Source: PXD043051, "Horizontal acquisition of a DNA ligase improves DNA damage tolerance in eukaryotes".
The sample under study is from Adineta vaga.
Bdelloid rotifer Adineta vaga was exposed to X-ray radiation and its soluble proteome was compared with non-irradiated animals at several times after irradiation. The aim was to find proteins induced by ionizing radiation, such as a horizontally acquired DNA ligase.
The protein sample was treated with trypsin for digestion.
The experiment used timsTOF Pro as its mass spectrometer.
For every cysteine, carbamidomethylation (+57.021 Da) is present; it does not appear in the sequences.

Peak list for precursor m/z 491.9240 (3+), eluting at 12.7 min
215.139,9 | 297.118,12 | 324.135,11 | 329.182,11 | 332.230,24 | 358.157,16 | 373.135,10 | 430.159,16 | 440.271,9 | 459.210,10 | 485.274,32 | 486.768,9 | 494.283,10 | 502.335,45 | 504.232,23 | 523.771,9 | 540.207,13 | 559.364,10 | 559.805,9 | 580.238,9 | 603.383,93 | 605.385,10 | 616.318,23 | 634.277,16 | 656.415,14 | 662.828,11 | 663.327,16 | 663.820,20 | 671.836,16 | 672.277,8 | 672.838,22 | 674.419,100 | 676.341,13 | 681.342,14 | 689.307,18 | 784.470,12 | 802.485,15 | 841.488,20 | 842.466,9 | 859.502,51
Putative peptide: LEDEQGQATGLGKK, very high
Formula: C61H104N18O24
Calculated mass: 1472.7471 Da
Precursor mass error: +2.1 ppm
Share of listed intensity explained: 66%
Backbone bonds with an ion: 9 of 13
Order not shown by the fragments: L1-E2, G10-L11, G12-K14
Fragment annotation: y3 = 332.230 | y5 = 502.335 | y6 = 603.383 | y7 = 674.419 | y8 = 802.485 | y9 = 859.502 | y10 2+ = 494.283 | y12 2+ = 616.318 | b3 = 358.157 | y7-H2O = 656.415 | y8-H2O = 784.470 | y9-H2O = 841.488 | y9-NH3 = 842.466 | y10-H2O 2+ = 485.274 | y13-H2O 2+ = 671.836 | a2 = 215.139 | internal-TGLG = 329.182 | internal-DEQ = 373.135 | internal-DEQG = 430.159